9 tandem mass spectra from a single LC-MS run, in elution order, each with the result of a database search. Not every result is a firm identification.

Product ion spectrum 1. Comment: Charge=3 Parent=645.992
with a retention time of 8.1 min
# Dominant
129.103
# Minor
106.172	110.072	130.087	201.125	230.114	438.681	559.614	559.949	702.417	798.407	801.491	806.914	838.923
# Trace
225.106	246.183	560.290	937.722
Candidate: KMPGHM[Oxidation]GNEHVTIQNVK
ID confidence: 80%
Not ruled out: KM[Oxidation]PGHMGNEHVTIQNVK (5%)
Same sequence; the site is what is uncertain.
From protein: Large ribosomal subunit protein uL3m (MRPL9, P31334); Location: 219-235
Identified fragments, assuming the first:
129.103  y1-H2O
559.949  y15(3+) 13C
806.914  y15-CH4SO(2+)
559.614  y15(3+)
838.923  y15(2+)
110.072  immonium H
702.417  y6
130.087  y1-NH3
801.491  y7
246.183  y2

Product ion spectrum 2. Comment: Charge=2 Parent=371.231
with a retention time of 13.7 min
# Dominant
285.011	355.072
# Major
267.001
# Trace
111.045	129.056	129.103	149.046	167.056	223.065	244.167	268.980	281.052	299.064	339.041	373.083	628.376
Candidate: LAEIAPK
ID confidence: 90%
Monoisotopic mass: 740.4432 Da; Bonds covered: 2 of 6; From protein: Citrate synthase 3, mitochondrial (CIT3, P43635); Location: 397-403; Residues whose order the peaks leave open: A2-A5, P6-K7
Identified fragments:
244.167  y2
129.103  y1-H2O
628.376  y6

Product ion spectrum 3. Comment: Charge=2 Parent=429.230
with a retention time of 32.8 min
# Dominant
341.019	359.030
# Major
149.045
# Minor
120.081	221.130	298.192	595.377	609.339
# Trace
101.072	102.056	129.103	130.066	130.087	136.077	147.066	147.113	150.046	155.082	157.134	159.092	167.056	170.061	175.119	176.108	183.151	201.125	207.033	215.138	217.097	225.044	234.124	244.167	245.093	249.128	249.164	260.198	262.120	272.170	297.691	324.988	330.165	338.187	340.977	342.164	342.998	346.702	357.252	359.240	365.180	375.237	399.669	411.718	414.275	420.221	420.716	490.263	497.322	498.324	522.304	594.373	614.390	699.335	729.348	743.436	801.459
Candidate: TFSYAIR
ID confidence: 90%
Monoisotopic mass: 856.4443 Da; Bonds covered: 4 of 6; From protein: Mitochondrial inner membrane protease subunit 1 (IMP1, P28627); Location: 12-18; Residues whose order the peaks leave open: T1-F2, A5-I6
Identified fragments:
120.081  immonium F
221.130  a2
609.339  y5
175.119  y1
420.716  precursor-NH3(2+)
136.077  immonium Y
522.304  y4
420.221  precursor-H2O(2+)
359.240  y3
249.128  b2

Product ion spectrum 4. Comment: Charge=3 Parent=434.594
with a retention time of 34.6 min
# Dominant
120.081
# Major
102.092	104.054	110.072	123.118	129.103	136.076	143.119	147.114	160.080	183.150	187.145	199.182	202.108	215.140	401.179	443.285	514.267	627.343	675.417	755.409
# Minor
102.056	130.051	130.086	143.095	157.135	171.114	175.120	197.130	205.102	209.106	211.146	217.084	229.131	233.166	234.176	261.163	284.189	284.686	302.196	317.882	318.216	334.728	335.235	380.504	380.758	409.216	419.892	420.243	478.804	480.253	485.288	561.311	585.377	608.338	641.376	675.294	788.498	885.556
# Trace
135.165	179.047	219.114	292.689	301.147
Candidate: MTIAPITGTIKR
ID confidence: 90%
Monoisotopic mass: 1300.7537 Da; Bonds covered: 5 of 11; From protein: Cytochrome c oxidase subunit 9, mitochondrial (COX9, P07255); Location: 1-12; Residues whose order the peaks leave open: M1-I3, T7-K11
Identified fragments:
514.267  b5
675.417  y6
443.285  y8(2+)
627.343  b6
104.054  immonium M
885.556  y8
788.498  y7
175.120  y1
205.102  a2
478.804  y9(2+)

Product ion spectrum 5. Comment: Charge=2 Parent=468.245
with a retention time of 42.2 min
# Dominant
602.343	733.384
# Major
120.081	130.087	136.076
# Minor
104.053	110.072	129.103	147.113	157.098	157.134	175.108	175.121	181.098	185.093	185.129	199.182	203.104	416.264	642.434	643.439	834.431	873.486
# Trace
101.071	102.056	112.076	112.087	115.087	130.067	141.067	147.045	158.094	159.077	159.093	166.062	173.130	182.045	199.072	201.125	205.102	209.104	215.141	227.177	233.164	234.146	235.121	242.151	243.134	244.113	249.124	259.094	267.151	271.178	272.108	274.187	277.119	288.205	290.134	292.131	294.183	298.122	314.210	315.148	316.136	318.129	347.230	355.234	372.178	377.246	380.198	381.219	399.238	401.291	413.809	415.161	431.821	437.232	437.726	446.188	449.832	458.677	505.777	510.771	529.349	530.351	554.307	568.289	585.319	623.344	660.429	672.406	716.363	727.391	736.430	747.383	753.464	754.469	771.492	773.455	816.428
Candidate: TTMWQIR
ID confidence: 99%
Monoisotopic mass: 934.4695 Da; Bonds covered: 6 of 6; From protein: Large ribosomal subunit protein uL29m (MRPL4, P36517); Location: 147-153; Residues whose order the peaks leave open: none
Identified fragments:
733.384  y5
602.343  y4
104.053  immonium M
416.264  y3
203.104  b2
175.108  a2
175.121  y1
185.093  b2-H2O
834.431  y6
159.093  immonium W
288.205  y2
101.071  immonium Q
158.094  y1-NH3
271.178  y2-NH3
446.188  MWQ internal
399.238  y3-NH3
585.319  y4-NH3
316.136  b3-H2O
112.087  immonium R-NH3
716.363  y5-NH3
816.428  y6-H2O

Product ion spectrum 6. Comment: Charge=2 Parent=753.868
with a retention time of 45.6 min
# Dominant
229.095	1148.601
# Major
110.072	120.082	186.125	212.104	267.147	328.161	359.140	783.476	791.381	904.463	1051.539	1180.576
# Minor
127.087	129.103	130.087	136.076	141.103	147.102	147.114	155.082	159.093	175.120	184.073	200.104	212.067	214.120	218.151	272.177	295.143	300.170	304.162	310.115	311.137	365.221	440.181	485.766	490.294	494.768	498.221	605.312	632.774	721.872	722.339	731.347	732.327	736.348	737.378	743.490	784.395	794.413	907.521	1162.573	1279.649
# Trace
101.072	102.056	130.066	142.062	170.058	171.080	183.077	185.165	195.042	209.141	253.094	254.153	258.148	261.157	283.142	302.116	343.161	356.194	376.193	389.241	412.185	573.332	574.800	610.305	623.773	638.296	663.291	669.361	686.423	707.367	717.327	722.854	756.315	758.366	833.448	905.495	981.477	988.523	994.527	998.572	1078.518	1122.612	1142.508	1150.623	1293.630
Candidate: GPGM[Oxidation]PGSLSGGLDFAK
ID confidence: 99%
Monoisotopic mass: 1505.7184 Da; Bonds covered: 10 of 15; From protein: tRNA N6-adenosine threonylcarbamoyltransferase, mitochondrial (QRI7, P43122); Location: 115-130; Residues whose order the peaks leave open: G1-P2, S7-L8, G10-D13
Identified fragments:
1148.601  y12
359.140  b4
1051.539  y11
212.104  b3
120.082  immonium F
129.103  y1-H2O
147.114  y1
794.413  y8
127.087  a2
295.143  b4-CH4SO
365.221  y3
155.082  b2
130.087  y1-NH3
218.151  y2
721.872  precursor-CH4SO(2+)
707.367  y7
343.161  GGLD internal
574.800  y12(2+)
1078.518  b13-CH4SO
258.148  GSL internal
1142.508  b13
994.527  y10
302.116  PGM[Oxidation] internal
Likely also present: NNVEFLGEDTIEK (2+, m/z 754.37): b2 229.095, b3 328.161, y3 389.241, y7 791.381, y8 904.463, y10 1180.576, y11 1279.649

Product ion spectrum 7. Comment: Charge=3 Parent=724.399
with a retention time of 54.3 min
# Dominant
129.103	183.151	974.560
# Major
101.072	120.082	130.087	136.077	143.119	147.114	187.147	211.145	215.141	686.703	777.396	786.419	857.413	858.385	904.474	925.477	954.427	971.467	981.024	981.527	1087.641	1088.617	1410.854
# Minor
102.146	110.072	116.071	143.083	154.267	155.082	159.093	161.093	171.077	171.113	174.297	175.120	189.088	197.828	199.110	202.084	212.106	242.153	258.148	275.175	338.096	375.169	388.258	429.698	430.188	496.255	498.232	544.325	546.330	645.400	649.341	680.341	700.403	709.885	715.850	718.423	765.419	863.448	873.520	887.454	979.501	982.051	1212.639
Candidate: LPPNYGSNQLITIDKELQK
ID confidence: 99%
Monoisotopic mass: 2170.1634 Da; Bonds covered: 10 of 18; From protein: Phosphatidate cytidylyltransferase, mitochondrial (TAM41, P53230); Location: 93-111; Residues whose order the peaks leave open: P3-Q9, I13-D14, K15-E16
Identified fragments:
129.103  y1-H2O
974.560  y8
183.151  a2
147.114  y1
981.527  y17(2+) 13C
971.467  b9
136.077  immonium Y
1087.641  y9
981.024  y17(2+)
211.145  b2
101.072  immonium Q
130.087  y1-NH3
686.703  y18(3+)
954.427  b9-NH3
645.400  y5
258.148  y2-NH3
873.520  y7
375.169  PNY internal
388.258  y3
544.325  y9(2+)
275.175  y2

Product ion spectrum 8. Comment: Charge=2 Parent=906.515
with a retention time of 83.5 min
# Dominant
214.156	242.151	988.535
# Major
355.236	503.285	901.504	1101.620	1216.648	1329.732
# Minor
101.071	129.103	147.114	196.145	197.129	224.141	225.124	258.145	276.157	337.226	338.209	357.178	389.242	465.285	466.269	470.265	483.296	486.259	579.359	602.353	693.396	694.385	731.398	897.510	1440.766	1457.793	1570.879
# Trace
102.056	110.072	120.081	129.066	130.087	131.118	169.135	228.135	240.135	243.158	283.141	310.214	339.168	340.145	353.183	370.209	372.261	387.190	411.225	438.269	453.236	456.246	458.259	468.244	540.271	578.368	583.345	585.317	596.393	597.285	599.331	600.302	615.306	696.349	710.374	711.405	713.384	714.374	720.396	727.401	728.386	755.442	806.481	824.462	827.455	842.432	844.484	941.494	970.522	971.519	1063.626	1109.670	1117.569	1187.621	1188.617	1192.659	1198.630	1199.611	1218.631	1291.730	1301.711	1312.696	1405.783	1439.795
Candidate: QLLQLDISGLEVNLEK
ID confidence: 99%
Monoisotopic mass: 1811.0040 Da; Bonds covered: 14 of 15; From protein: Small ribosomal subunit protein uS17m (MRPS17, Q03246); Location: 163-178; Residues whose order the peaks leave open: Q1-L2
Identified fragments:
242.151  b2
988.535  y9
214.156  a2
1216.648  y11
355.236  b3
1329.732  y12
503.285  y4
901.504  y8
1101.620  y10
338.209  b3-NH3
602.353  y5
129.103  y1-H2O
466.269  b4-NH3
101.071  a1
731.398  y6
1457.793  y13
224.141  b2-H2O
897.510  precursor-H2O(2+)
1440.766  y13-NH3
1570.879  y14
483.296  b4
357.178  QLD internal
465.285  b4-H2O
486.259  y4-NH3
693.396  b6-H2O
470.265  LQLD internal
147.114  y1
337.226  b3-H2O
225.124  b2-NH3
389.242  y3
694.385  b6-NH3
276.157  y2
258.145  y2-H2O
714.374  y6-NH3
713.384  y6-H2O
1192.659  b11-H2O
844.484  y7
711.405  b6
387.190  SGLE internal
130.087  y1-NH3
720.396  y13-H2O(2+)
578.368  b5-H2O
806.481  b7-H2O
827.455  y7-NH3
971.519  y9-H2O 13C
1199.611  y11-NH3
970.522  y9-H2O
1405.783  b13-H2O
228.135  NL internal
1312.696  y12-NH3
1063.626  b10-H2O
1198.630  y11-H2O
1291.730  b12-H2O
456.246  LEVN internal
102.056  immonium E

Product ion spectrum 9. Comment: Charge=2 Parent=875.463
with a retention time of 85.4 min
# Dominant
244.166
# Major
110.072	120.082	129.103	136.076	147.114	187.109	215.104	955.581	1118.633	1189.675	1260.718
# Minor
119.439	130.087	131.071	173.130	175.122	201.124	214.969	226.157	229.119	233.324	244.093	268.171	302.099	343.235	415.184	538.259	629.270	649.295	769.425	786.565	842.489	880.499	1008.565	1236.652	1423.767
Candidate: DVIDADLQGFGYLVPK
ID confidence: 99%
Monoisotopic mass: 1748.8985 Da; Bonds covered: 8 of 15; From protein: Protoporphyrinogen oxidase (HEM14, P40012); Location: 372-387; Residues whose order the peaks leave open: D1-V2, I3-A5, G9-L13
Identified fragments:
244.166  y2
215.104  b2
187.109  a2
129.103  y1-H2O
147.114  y1
136.076  immonium Y
120.082  immonium F
629.270  b6
415.184  IDAD internal
343.235  y3
880.499  y8
302.099  DAD internal
229.119  ID internal
201.124  ID-CO internal
1236.652  y11
1008.565  y9
130.087  y1-NH3
226.157  y2-H2O

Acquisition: Material from Saccharomyces cerevisiae was analysed. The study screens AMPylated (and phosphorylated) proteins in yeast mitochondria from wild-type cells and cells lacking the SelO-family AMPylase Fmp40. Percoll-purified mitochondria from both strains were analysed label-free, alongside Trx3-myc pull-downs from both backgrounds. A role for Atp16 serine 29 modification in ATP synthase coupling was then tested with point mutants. Percoll-gradient purified mitochondria from YPGlyA-grown cells, guanidine lysis, acetone precipitation, tryptic digestion; Evosep One with Orbitrap Exploris 480, DDA positive mode; searches include phosphoadenosine (HKSTY) and phosphorylation variable modifications. Experimental condition: material: mitochondria; genotype: fmp40 deletion; method: Orbitrap Exploris 480, DDA positive mode. Enzyme: trypsin. Fragmentation type: HCD.